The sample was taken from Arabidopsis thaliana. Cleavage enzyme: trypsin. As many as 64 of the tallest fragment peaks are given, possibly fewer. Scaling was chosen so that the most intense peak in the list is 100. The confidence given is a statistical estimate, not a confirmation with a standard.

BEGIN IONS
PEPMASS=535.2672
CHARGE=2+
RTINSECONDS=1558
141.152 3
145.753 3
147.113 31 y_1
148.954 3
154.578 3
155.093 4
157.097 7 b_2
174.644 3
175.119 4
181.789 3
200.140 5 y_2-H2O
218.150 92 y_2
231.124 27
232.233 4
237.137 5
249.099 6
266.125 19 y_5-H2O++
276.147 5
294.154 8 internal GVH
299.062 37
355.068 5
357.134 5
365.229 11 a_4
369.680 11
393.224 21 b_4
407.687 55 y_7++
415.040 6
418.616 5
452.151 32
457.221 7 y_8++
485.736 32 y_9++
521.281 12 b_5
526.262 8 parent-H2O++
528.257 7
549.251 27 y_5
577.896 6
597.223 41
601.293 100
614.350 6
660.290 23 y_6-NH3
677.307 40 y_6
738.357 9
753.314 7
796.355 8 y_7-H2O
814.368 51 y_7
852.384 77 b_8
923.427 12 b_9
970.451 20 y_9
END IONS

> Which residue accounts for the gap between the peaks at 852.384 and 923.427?
The step is 71.043; alanine (A) has residue mass 71.037 and matches it.

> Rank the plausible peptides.
VGVHQSEDAK
Confidence: 99%